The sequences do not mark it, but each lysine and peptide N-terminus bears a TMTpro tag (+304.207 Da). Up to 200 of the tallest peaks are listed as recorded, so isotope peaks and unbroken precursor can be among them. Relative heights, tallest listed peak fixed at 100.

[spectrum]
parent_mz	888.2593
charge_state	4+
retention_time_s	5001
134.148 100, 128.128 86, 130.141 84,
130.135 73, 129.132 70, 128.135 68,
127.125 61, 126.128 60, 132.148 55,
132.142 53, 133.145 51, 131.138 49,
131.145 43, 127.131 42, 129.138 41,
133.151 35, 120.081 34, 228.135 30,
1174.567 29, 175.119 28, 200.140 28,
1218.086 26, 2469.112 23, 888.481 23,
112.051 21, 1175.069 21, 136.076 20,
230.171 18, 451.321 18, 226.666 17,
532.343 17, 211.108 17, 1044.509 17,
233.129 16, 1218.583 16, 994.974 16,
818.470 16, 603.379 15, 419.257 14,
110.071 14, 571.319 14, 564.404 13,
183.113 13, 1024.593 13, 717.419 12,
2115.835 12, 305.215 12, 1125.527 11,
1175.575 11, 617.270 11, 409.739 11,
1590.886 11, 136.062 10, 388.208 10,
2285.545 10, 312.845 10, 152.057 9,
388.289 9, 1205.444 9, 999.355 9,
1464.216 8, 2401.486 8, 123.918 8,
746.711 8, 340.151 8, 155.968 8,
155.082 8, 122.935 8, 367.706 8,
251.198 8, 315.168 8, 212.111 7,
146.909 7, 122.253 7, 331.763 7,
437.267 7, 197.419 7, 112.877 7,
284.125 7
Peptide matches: {"NLANTVTEEILEKAFSQFGKLER": "90%"}
Molecular formula: C141[13C]21H264N34[15N]6O47
Monoisotopic mass: 3549.0024 Da
Precursor error: +1.6 ppm
Share of listed intensity explained: 62%
Bonds covered: 7 of 22
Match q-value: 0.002
Source protein: Heterogeneous nuclear ribonucleoprotein Q (SYNCRIP, O60506)
Position in protein: 344-366
Species: Homo sapiens
Neutral mass: 3549.008 Da
Assignments: 120.081 Imm-F, 126.128 reporter, 127.125 reporter, 127.131 reporter, 128.128 reporter, 128.135 reporter, 129.132 reporter, 129.138 reporter, 130.135 reporter, 130.141 reporter, 131.138 reporter, 131.145 reporter, 132.142 reporter, 132.148 reporter, 133.145 reporter, 133.151 reporter, 134.148 reporter, 175.119 y1, 305.215 whole tag, 419.257 b1, 532.343 b2, 603.379 b3, 717.419 b4, 818.470 b5, 1024.593 y12++

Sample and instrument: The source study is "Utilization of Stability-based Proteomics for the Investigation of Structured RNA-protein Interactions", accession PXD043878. Sample source (organism): Homo sapiens. The sample: strain: LNCaP; material: nuclear lysate. Enzyme used for proteolysis: trypsin. MS2 spectra: HCD, acquired on Orbitrap Exploris 480.